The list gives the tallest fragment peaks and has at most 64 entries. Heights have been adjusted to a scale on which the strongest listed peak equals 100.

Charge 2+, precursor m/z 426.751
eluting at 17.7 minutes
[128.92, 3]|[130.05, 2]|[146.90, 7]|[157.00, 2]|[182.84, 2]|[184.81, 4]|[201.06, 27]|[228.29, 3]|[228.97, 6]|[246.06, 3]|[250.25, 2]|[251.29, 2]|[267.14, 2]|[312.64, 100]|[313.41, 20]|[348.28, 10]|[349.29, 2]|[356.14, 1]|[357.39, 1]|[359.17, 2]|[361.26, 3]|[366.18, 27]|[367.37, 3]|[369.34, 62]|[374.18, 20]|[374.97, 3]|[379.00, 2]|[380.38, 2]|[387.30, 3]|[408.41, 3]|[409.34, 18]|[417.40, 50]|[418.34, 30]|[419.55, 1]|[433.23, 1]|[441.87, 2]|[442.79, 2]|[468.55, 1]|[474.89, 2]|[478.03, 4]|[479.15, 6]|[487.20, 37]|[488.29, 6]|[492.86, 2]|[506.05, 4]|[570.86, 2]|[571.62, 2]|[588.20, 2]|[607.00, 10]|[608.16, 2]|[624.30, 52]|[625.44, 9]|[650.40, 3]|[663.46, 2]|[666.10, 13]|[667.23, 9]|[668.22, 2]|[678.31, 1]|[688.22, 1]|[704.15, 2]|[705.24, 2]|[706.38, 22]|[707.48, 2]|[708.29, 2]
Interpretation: DIHIQVK - 0.99
Elemental formula: C38H65N11O11
Intensity explained: 70%
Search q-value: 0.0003
Precursor neutral mass: 851.487 Da
Order not fixed by the main ion series: none
Fragment ions:
y1-H2O	128.92
y1	146.90
a2	201.06
b2	228.97
y2	246.06
y5++	312.64
b3	366.18
b3 13C	367.37
y6++	369.34
y3	374.18
p-H2O++	417.40
b4	479.15
y4	487.20
y4 13C	488.29
y5	624.30
y5 13C	625.44
b6	706.38
b6 13C	707.48

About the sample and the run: Biological source: Akkermansia muciniphila ATCC BAA-835. Protease used: trypsin. Fragmentation: CID; instrument: LTQ Orbitrap. The fragment scans are low resolution (about ±0.5 m/z).